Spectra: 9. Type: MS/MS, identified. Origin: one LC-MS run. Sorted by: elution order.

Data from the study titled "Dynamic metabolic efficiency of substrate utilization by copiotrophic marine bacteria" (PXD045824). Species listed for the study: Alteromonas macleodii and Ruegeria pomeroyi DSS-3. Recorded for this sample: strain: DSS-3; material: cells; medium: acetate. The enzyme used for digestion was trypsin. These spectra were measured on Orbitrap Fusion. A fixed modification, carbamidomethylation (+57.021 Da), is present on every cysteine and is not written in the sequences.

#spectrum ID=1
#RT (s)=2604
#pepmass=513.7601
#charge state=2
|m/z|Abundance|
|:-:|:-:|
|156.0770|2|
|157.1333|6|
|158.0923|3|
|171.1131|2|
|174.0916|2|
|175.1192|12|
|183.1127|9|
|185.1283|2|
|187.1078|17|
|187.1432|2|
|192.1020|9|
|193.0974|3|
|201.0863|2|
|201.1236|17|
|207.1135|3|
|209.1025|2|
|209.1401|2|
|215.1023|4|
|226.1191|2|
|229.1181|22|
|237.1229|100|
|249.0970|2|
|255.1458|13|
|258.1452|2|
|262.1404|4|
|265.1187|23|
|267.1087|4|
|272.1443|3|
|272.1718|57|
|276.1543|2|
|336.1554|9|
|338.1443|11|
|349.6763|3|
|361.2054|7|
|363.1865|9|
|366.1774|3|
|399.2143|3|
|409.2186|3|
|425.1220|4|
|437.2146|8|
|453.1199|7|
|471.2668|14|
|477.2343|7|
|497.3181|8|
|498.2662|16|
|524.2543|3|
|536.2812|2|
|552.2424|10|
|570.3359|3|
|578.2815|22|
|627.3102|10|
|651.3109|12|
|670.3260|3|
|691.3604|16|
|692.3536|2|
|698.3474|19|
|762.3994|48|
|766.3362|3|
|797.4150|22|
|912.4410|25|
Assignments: 276.1543 is y2 +EK; 363.1865 is y3 +S; 477.2343 is y4 +N; 578.2815 is y5 +T; 691.3604 is y6 +I; 762.3994 is y7 +A; 265.1187 is b2 +TY; 336.1554 is b3 +A; 258.1452 is y2-H2O; 237.1229 is a2
Top hit: TYAITNSEK (99%)
Precursor mass error: +2.6 ppm
Intensity explained: 37%
Protein match: CBS domain protein (SPO1631, Q5LSY3)
Precursor neutral mass: 1025.506 Da
Looks chimeric with: IDVAEHVDK/2 at m/z 513.27, with 229.1181 is b2; 262.1404 is y2; 361.2054 is y3; 498.2662 is y4; 627.3102 is y5; 698.3474 is y6; 797.4150 is y7; 912.4410 is y8

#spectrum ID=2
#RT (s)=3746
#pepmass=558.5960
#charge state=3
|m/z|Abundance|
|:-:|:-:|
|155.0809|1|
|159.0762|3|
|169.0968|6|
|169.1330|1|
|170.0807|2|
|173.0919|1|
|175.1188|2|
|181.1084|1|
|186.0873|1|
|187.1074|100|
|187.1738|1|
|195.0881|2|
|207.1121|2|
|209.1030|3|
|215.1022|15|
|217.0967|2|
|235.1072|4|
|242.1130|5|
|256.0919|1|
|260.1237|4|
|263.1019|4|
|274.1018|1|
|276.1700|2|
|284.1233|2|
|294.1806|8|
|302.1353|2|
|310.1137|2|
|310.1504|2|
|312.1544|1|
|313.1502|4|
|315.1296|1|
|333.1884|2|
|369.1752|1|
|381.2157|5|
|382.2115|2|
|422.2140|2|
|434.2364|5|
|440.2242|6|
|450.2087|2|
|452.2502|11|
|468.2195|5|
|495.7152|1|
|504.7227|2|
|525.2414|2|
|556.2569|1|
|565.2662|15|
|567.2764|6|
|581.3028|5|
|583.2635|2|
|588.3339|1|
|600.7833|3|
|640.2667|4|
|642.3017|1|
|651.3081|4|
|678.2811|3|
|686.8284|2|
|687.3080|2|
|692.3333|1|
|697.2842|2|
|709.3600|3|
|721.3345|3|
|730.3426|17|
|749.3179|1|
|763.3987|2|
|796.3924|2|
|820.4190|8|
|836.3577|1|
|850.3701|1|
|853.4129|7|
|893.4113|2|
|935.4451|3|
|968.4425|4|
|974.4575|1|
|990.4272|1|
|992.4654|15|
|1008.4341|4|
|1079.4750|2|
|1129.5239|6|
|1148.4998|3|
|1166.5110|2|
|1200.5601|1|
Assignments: 294.1806 is y2 +FK; 381.2157 is y3 +S; 452.2502 is y4 +A; 567.2764 is y5 +D; 763.3987 is y7 +PV; 820.4190 is y8 +G; 935.4451 is y9 +D; 992.4654 is y10 +G; 1129.5239 is y11 +H; 565.2662 is y11++; 1200.5601 is y12 +A; 600.7833 is y12++; 651.3081 is y13++ +T; 686.8284 is y14++ +A; 730.3426 is y15++ +S; 215.1022 is b2 +DV; 302.1353 is b3 +S; 1008.4341 is b11; 504.7227 is b11++; 276.1700 is y2-H2O; 434.2364 is y4-H2O; 974.4575 is y10-H2O; 556.2569 is y11-H2O++; 642.3017 is y13-H2O++; 284.1233 is b3-H2O; 836.3577 is b9-H2O; 990.4272 is b11-H2O; 495.7152 is b11-H2O++; 187.1074 is a2; 155.0809 is int. GP; 159.0762 is int. SA; 173.0919 is int. AT; 181.1084 is int. AH-CO; 195.0881 is int. HG; 207.1121 is int. SF-CO; 209.1030 is int. AH; 217.0967 is int. SF-H2O; 235.1072 is int. SF; 242.1130 is int. SAT-H2O; 256.0919 is int. DAS-H2O; 260.1237 is int. SAT; 274.1018 is int. DAS; 310.1137 is int. HGD; 310.1504 is int. TAH; 312.1544 is int. PVD; 369.1752 is int. DGPV
Top hit: DVSATAHGDGPVDASFK (99%)
Precursor mass error: -1.9 ppm
Intensity explained: 75%
Protein match: 2-isopropylmalate synthase (leuA, Q5LWC0)
Precursor neutral mass: 1672.766 Da

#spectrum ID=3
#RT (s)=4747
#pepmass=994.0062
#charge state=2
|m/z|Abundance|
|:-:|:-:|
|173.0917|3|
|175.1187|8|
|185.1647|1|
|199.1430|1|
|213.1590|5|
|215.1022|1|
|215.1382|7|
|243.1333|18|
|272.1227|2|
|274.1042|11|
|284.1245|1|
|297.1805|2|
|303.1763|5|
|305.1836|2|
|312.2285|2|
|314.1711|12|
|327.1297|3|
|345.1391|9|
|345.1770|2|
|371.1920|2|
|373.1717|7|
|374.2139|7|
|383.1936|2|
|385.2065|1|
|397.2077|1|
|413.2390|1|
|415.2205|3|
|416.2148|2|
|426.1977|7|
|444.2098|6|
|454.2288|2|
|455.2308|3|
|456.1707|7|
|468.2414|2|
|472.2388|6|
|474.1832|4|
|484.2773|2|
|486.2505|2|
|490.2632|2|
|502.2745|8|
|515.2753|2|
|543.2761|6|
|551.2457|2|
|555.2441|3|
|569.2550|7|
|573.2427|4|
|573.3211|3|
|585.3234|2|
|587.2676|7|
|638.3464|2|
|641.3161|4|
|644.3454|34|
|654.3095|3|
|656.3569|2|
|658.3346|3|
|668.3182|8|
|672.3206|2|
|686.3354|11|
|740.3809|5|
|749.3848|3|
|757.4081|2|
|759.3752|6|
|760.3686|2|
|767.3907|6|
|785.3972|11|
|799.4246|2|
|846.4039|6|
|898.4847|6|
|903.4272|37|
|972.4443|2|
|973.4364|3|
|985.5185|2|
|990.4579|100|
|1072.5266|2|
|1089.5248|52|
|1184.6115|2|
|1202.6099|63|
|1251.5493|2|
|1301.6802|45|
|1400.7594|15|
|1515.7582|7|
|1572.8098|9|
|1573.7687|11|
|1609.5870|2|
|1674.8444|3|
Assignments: 175.1187 is y1 +R; 303.1763 is y2 +Q; 374.2139 is y3 +A; 502.2745 is y4 +Q; 644.3454 is y6 +AA; 759.3752 is y7 +D; 846.4039 is y8 +S; 903.4272 is y9 +G; 990.4579 is y10 +S; 1089.5248 is y11 +V; 1202.6099 is y12 +L; 1301.6802 is y13 +V; 1400.7594 is y14 +V; 1515.7582 is y15 +D; 1572.8098 is y16 +G; 243.1333 is b2 +LE; 314.1711 is b3 +A; 415.2205 is b4 +T; 472.2388 is b5 +G; 587.2676 is b6 +D; 686.3354 is b7 +V; 785.3972 is b8 +V; 898.4847 is b9 +L; 972.4443 is y10-H2O; 973.4364 is y10-NH3; 1184.6115 is y12-H2O; 749.3848 is y15-H2O++; 397.2077 is b4-H2O; 454.2288 is b5-H2O; 569.2550 is b6-H2O; 668.3182 is b7-H2O; 767.3907 is b8-H2O; 215.1382 is a2; 658.3346 is a7; 757.4081 is a8; 173.0917 is int. AT; 185.1647 is int. VL-CO; 199.1430 is int. VV; 213.1590 is int. VL; 215.1022 is int. DV; 272.1227 is int. GDV; 274.1042 is int. TGD; 312.2285 is int. VVL; 345.1391 is int. ATGD; 371.1920 is int. GDVV; 373.1717 is int. TGDV
Top hit: LEATGDVVLVSGSDAAQAQR (99%)
Precursor mass error: -2.0 ppm
Intensity explained: 83%
Protein match: Organic solvent tolerance-like N-terminal domain-containing protein (SPO0080, Q5LWN1)
Precursor neutral mass: 1985.998 Da

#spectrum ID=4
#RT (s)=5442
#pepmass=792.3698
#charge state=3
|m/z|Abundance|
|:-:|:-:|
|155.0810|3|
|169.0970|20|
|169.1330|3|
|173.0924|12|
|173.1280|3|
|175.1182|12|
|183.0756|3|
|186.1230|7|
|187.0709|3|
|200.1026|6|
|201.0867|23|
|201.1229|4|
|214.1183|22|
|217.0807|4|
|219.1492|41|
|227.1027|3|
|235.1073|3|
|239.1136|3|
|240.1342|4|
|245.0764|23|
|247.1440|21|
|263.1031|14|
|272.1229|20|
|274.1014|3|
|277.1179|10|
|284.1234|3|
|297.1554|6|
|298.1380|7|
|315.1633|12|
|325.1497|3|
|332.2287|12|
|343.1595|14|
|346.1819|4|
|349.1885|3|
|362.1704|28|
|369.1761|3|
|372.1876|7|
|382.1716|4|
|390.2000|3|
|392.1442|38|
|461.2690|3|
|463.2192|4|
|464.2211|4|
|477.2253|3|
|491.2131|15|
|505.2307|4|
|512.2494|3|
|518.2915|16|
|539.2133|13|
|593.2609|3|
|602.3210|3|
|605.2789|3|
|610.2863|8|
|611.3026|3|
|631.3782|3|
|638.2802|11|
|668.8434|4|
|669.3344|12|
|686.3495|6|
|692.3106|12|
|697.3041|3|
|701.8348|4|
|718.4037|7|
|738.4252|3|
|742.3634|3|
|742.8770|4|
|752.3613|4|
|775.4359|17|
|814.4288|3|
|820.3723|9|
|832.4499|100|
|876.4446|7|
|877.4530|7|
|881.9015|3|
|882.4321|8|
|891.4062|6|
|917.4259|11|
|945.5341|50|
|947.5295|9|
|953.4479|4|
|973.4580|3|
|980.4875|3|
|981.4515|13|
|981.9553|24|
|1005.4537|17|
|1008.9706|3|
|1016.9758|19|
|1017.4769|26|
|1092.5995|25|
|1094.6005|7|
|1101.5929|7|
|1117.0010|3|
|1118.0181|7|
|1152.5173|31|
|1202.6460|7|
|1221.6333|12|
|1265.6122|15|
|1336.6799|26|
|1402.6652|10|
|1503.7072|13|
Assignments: 175.1182 is y1 +R; 346.1819 is y3 +GN; 477.2253 is y4 +M; 239.1136 is y4++; 605.2789 is y5 +Q; 692.3106 is y6 +S; 820.3723 is y7 +Q; 891.4062 is y8 +A; 1005.4537 is y9 +N; 1152.5173 is y10 +F; 1265.6122 is y11 +L; 1402.6652 is y12 +H; 701.8348 is y12++; 1503.7072 is y13 +T; 752.3613 is y13++; 881.9015 is y15++ +CV; 917.4259 is y16++ +A; 981.4515 is y18++ +GA; 1016.9758 is y19++ +A; 1117.0010 is y21++ +AE; 214.1183 is b3 +AAA; 343.1595 is b4 +E; 325.1497 is b4-H2O; 186.1230 is a3; 315.1633 is a4; 200.1026 is int. AGA; 272.1229 is int. AAE; 981.9553 is y18++ isotope; 1017.4769 is y19++ isotope
Top hit: AAAEAGAACVTHLFNAQSQMGNR (99%)
Precursor mass error: -1.3 ppm
Intensity explained: 30%
Protein match: N-acetylglucosamine-6-phosphate deacetylase (nagA, Q5LSC4)
Precursor neutral mass: 2374.088 Da
Looks chimeric with: VFDEFIGGSLGEGKK/2 at m/z 791.91, with 247.1440 is b2; 332.2287 is y3; 362.1704 is b3; 461.2690 is y4; 491.2131 is b4; 518.2915 is y5; 631.3782 is y6; 638.2802 is b5; 718.4037 is y7; 832.4499 is y9; 945.5341 is y10; 1092.5995 is y11

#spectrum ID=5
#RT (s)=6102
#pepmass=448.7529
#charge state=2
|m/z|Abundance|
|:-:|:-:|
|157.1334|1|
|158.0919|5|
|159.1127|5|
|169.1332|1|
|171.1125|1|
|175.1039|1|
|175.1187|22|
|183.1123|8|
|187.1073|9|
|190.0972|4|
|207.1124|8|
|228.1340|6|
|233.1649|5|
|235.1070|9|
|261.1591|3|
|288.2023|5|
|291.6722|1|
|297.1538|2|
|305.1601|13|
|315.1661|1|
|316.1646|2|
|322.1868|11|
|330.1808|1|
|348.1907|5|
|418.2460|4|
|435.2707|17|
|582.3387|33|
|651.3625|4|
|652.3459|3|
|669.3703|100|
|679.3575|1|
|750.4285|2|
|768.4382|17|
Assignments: 175.1187 is y1 +R; 322.1868 is y2 +F; 435.2707 is y3 +L; 582.3387 is y4 +F; 291.6722 is y4++; 669.3703 is y5 +S; 768.4382 is y6 +V; 228.1340 is b3 +GAV; 315.1661 is b4 +S; 158.0919 is y1-NH3; 305.1601 is y2-NH3; 418.2460 is y3-NH3; 651.3625 is y5-H2O; 652.3459 is y5-NH3; 750.4285 is y6-H2O; 297.1538 is b4-H2O; 159.1127 is int. VS-CO; 171.1125 is int. AV; 187.1073 is int. VS; 207.1124 is int. SF-CO; 233.1649 is int. FL-CO; 235.1070 is int. SF; 261.1591 is int. FL; 330.1808 is int. SFL-H2O; 348.1907 is int. SFL
Top hit: GAVSFLFR (99%)
Precursor mass error: -0.4 ppm
Intensity explained: 92%
Protein match: Mechanosensitive ion channel family protein (SPO1871, Q5LS97)
Precursor neutral mass: 895.491 Da

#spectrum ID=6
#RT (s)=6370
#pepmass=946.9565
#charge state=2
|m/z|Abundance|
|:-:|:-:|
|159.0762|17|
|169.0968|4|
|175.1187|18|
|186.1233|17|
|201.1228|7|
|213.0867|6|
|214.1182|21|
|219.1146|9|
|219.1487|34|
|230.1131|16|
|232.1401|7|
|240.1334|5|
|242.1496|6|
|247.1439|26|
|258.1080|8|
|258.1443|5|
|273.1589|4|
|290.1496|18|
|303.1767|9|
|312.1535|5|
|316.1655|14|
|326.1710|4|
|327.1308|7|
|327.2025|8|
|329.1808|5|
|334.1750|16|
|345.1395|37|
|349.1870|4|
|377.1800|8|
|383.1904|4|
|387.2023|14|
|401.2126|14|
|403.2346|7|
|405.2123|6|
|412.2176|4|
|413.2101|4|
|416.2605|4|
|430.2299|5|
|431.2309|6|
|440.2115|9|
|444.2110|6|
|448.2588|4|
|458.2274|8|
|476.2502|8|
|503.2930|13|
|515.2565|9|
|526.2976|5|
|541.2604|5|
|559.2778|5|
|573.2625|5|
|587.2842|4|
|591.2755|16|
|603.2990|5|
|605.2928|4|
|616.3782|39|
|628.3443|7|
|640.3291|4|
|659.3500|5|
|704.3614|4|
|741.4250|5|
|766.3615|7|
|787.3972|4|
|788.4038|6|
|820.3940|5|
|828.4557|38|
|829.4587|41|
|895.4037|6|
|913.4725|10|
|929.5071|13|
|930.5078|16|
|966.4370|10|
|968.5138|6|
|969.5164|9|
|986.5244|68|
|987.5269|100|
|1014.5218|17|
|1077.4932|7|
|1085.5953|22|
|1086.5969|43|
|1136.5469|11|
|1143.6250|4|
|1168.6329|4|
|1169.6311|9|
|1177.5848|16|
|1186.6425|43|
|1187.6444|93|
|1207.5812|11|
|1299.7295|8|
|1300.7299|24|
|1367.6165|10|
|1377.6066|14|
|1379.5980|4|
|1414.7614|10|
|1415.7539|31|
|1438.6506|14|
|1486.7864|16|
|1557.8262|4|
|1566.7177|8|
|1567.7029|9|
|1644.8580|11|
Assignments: 175.1187 is y1 +R; 603.2990 is y5; 766.3615 is y6 +Y; 895.4037 is y7 +E; 966.4370 is y8 +A; 1136.5469 is y10 +GL; 1207.5812 is y11 +A; 1367.6165 is y12 +C; 1438.6506 is y13 +A; 1566.7177 is y14 +Q; 214.1182 is b2 +NV; 327.2025 is b3 +I; 526.2976 is b5 +QA; 186.1233 is a2
Top hit: NVIQACAGLAEYAGNWR (90%)
Precursor mass error: -0.8 ppm
Intensity explained: 11%
Protein match: Bacterial extracellular solute-binding protein, family 7 (SPO3665, Q5LM98)
Precursor neutral mass: 1891.898 Da
Looks chimeric with: FVSAADITVGTPDISLAGR/2 at m/z 945.50, with 232.1401 is y2; 247.1439 is b2; 303.1767 is y3; 334.1750 is b3; 405.2123 is b4; 416.2605 is y4; 476.2502 is b5; 503.2930 is y5; 591.2755 is b6; 616.3782 is y6; 704.3614 is b7; 828.4557 is y8; 929.5071 is y9; 986.5244 is y10; 1085.5953 is y11; 1186.6425 is y12; 1299.7295 is y13

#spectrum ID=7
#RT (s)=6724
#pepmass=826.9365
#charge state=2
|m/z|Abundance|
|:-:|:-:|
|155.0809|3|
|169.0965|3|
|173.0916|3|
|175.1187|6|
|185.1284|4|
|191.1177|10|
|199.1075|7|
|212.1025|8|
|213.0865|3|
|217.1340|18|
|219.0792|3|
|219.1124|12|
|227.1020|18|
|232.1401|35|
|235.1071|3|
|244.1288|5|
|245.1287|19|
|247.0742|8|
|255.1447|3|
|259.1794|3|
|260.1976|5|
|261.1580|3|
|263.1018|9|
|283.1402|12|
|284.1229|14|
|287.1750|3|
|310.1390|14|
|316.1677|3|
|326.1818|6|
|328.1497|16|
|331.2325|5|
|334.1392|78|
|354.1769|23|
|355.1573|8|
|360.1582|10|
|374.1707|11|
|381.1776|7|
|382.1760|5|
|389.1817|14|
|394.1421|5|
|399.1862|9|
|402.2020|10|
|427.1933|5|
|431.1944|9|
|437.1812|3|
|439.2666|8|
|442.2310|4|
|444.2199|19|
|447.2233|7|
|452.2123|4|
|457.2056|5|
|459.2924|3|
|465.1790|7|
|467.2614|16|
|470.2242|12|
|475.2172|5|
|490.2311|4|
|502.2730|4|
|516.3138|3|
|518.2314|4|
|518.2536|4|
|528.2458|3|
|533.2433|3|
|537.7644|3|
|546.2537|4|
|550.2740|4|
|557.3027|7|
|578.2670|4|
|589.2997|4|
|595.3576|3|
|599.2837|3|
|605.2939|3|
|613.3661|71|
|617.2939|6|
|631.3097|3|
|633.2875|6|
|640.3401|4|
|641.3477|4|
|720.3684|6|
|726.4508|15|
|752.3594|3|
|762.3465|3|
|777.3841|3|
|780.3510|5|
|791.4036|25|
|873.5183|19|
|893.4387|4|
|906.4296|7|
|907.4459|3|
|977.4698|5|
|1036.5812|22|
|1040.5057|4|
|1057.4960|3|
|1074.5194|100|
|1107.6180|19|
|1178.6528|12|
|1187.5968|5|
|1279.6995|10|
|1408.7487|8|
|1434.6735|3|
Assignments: 260.1976 is y2 +IK; 331.2325 is y3 +A; 459.2924 is y5 +GA; 516.3138 is y6 +G; 613.3661 is y7 +P; 726.4508 is y8 +L; 873.5183 is y9 +F; 1036.5812 is y10 +Y; 1107.6180 is y11 +A; 1178.6528 is y12 +A; 1279.6995 is y13 +T; 1408.7487 is y14 +E; 245.1287 is b2 +FP; 374.1707 is b3 +E; 475.2172 is b4 +T; 546.2537 is b5 +A; 617.2939 is b6 +A; 780.3510 is b7 +Y; 1040.5057 is b9 +FL; 457.2056 is b4-H2O; 528.2458 is b5-H2O; 599.2837 is b6-H2O; 762.3465 is b7-H2O; 217.1340 is a2; 447.2233 is a4; 589.2997 is a6; 752.3594 is a7; 212.1025 is int. PGG; 244.1288 is int. TAA; 283.1402 is int. PGGA; 310.1390 is int. PET-H2O; 328.1497 is int. PET; 354.1769 is int. PGGAA; 382.1760 is int. AYF; 399.1862 is int. PETA; 467.2614 is int. PGGAAI; 470.2242 is int. PETAA; 633.2875 is int. PETAAY
Top hit: FPETAAYFLPGGAAIK (99%)
Precursor mass error: -1.5 ppm
Intensity explained: 42%
Protein match: Glutathione hydrolase proenzyme (ggt, Q5LVR7)
Precursor neutral mass: 1651.858 Da
Looks chimeric with: AFDMLPADAYLPDGR/2 at m/z 826.39, with 175.1187 is y1; 219.1124 is b2; 232.1401 is y2; 334.1392 is b3; 444.2199 is y4; 465.1790 is b4; 557.3027 is y5; 578.2670 is b5; 720.3684 is y6; 791.4036 is y7; 906.4296 is y8; 977.4698 is y9; 1074.5194 is y10; 1187.5968 is y11

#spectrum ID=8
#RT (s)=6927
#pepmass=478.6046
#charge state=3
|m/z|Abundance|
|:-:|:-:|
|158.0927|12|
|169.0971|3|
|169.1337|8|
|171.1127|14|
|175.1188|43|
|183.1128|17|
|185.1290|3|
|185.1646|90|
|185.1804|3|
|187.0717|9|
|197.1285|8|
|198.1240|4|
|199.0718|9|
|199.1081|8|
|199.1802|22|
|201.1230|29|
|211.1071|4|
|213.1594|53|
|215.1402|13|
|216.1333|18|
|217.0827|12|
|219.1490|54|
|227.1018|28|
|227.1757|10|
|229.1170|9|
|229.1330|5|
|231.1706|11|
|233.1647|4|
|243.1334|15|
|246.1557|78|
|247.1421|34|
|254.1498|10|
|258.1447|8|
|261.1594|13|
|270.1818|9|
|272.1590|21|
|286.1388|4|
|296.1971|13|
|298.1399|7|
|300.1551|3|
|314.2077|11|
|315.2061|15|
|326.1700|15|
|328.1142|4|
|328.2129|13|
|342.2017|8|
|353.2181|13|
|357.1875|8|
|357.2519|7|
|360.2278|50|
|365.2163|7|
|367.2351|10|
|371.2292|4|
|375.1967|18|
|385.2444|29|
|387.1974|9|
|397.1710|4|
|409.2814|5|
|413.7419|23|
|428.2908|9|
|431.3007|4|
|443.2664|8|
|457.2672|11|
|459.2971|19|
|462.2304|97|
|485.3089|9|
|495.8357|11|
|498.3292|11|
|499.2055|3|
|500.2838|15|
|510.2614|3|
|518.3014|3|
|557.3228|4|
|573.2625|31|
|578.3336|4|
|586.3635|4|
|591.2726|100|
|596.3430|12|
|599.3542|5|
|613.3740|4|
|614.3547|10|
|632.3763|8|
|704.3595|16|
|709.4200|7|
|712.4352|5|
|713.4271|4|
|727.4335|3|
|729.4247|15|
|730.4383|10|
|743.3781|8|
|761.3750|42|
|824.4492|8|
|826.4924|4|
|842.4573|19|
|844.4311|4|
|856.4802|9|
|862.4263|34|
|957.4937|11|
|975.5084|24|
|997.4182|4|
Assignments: 175.1188 is y1 +R; 246.1557 is y2 +A; 375.1967 is y3 +E; 462.2304 is y4 +S; 591.2726 is y5 +E; 704.3595 is y6 +L; 761.3750 is y7 +G; 862.4263 is y8 +T; 975.5084 is y9 +L; 213.1594 is b2 +VI; 360.2278 is b3 +F; 459.2971 is b4 +V; 158.0927 is y1-NH3; 357.1875 is y3-H2O; 573.2625 is y5-H2O; 957.4937 is y9-H2O; 712.4352 is b7-H2O; 185.1646 is a2; 431.3007 is a4; 171.1127 is int. GL; 197.1285 is int. LT-H2O; 199.0718 is int. ES-H2O; 215.1402 is int. LT; 217.0827 is int. ES; 219.1490 is int. FV-CO; 233.1647 is int. IF-CO; 243.1334 is int. LE; 247.1421 is int. FV; 254.1498 is int. LTG-H2O; 261.1594 is int. IF; 272.1590 is int. LTG; 296.1971 is int. VLT-H2O; 300.1551 is int. GLE; 314.2077 is int. VLT; 371.2292 is int. VLTG; 385.2444 is int. LTGL
Top hit: VIFVLTGLESEAR (99%)
Precursor mass error: -0.4 ppm
Intensity explained: 63%
Protein match: serine-type D-Ala-D-Ala carboxypeptidase (SPO2739, Q5LPW0)
Precursor neutral mass: 1432.792 Da

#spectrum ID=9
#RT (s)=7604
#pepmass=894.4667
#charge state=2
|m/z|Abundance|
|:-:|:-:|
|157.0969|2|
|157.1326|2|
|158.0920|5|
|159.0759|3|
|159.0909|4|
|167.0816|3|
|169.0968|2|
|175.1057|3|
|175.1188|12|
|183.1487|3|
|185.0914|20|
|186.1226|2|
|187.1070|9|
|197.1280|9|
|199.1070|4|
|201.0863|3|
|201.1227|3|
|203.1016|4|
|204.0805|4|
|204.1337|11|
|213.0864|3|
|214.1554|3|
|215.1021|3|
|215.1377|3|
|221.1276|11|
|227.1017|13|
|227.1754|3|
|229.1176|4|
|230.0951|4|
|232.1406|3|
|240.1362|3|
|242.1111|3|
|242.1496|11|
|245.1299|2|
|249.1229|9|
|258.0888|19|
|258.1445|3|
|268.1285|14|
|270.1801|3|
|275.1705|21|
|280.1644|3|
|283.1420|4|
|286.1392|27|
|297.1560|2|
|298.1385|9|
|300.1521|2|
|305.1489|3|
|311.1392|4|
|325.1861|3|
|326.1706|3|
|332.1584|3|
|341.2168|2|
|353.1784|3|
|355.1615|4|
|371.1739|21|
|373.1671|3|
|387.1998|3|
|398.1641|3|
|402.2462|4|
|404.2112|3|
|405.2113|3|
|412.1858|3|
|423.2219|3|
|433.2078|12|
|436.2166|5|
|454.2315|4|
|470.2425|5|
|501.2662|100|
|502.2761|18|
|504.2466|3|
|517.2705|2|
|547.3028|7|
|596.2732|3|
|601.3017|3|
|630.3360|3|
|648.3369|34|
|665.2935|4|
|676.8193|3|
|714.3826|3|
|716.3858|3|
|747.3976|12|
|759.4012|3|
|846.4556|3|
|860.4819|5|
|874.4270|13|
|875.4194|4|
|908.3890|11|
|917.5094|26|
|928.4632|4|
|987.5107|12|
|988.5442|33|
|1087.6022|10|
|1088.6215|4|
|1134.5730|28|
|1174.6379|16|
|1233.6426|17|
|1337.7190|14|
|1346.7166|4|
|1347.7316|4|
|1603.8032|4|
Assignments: 204.1337 is y2 +GK; 275.1705 is y3 +A; 404.2112 is y4 +E; 501.2662 is y5 +P; 648.3369 is y6 +F; 747.3976 is y7 +V; 860.4819 is y8 +L; 917.5094 is y9 +G; 988.5442 is y10 +A; 1087.6022 is y11 +V; 1174.6379 is y12 +S; 1337.7190 is y13 +Y; 203.1016 is b2 +TT; 186.1226 is y2-H2O; 187.1070 is y2-NH3; 258.1445 is y3-NH3; 630.3360 is y6-H2O; 185.0914 is b2-H2O; 286.1392 is b3-H2O; 433.2078 is b4-H2O; 596.2732 is b5-H2O; 175.1057 is a2; 199.1070 is int. PE-CO; 201.0863 is int. EA; 221.1276 is int. TF-CO; 227.1017 is int. PE; 242.1496 is int. AGL; 245.1299 is int. FP; 249.1229 is int. TF; 270.1801 is int. GLV; 283.1420 is int. FY-CO; 298.1385 is int. PEA; 311.1392 is int. FY; 341.2168 is int. VAGL; 355.1615 is int. PEAG; 412.1858 is int. TFY
Top hit: TTTFYSVAGLVFPEAGK (99%)
Precursor mass error: +2.6 ppm
Intensity explained: 57%
Protein match: Lipopolysaccharide export system ATP-binding protein LptB (SPO0079, Q5LWN2)
Precursor neutral mass: 1786.919 Da